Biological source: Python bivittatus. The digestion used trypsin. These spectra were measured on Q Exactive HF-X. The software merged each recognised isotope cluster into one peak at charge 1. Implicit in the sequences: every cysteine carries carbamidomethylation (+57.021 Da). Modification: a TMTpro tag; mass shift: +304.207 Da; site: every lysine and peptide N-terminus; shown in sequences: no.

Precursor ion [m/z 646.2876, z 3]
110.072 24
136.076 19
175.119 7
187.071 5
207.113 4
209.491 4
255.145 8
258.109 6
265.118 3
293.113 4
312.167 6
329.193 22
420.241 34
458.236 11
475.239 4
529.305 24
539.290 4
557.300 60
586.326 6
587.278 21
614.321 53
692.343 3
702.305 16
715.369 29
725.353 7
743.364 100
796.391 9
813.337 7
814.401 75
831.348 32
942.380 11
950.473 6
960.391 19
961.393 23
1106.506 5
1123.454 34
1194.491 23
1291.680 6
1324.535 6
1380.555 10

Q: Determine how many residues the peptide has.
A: The peptide is 14 residues long.

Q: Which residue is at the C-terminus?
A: Arginine, symbol R.

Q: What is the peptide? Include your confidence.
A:
  N[Deamidated]HGEAYEEDEEGPR, 0.99

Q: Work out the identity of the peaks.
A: 175.119 = y1+; 329.193 = y3+; 458.236 = y4+; 587.278 = y5+; 702.305 = y6+; 831.348 = y7+; 960.391 = y8+; 1123.454 = y9+; 1194.491 = y10+; 1380.555 = y12+; 420.241 = b1+; 557.300 = b2+; 614.321 = b3+; 743.364 = b4+; 814.401 = b5+; 1106.506 = b7+; 255.145 = y2-NH3+; 312.167 = y3-NH3+; 813.337 = y7-H2O+; 942.380 = y8-H2O+; 539.290 = b2-H2O+; 725.353 = b4-H2O+; 796.391 = b5-H2O+; 529.305 = a2+; 586.326 = a3+; 715.369 = a4+; 187.071 = internal-GE; 258.109 = internal-GEA; 265.118 = internal-YE-CO; 293.113 = internal-YE; 110.072 = imm. H; 136.076 = imm. Y

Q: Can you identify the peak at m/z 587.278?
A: m/z 587.278 is labelled y5+, which refers to the last 5 residues (EEGPR), charge 1+.

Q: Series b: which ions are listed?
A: b1, b2, b3, b4, b5 and b7.